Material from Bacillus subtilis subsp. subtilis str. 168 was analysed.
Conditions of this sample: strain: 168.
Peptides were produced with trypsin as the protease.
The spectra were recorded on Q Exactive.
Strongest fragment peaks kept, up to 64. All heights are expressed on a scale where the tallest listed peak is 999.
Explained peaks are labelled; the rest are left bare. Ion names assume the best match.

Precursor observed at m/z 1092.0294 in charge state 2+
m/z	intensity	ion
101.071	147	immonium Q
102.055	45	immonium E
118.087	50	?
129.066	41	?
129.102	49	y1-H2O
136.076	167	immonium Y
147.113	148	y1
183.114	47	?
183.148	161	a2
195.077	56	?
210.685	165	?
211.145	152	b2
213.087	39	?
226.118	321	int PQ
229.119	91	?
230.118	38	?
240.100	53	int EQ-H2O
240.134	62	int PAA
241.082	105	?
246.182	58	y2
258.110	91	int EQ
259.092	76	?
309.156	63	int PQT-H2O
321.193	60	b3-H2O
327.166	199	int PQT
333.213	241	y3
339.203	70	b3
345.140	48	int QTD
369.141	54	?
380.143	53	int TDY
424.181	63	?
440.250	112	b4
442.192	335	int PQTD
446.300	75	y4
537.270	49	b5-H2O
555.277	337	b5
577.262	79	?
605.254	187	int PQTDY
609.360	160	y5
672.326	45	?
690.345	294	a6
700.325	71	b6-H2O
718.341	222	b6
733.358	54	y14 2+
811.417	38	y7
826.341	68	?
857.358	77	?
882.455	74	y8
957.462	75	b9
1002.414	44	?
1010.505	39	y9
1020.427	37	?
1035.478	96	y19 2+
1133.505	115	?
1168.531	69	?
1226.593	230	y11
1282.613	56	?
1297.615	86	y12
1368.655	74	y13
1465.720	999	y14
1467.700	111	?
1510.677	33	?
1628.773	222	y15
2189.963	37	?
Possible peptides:
* LPQTDYPAASEQASDYISVK: 99%
Modified residues: none
Elemental formula: C96H147N23O35
Intensity explained: 79%
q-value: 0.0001
Protein match: Phenylalanine--tRNA ligase beta subunit (pheT, P17922)
Species: Bacillus subtilis
Stretches of unproven order: S10-E11, S14-D15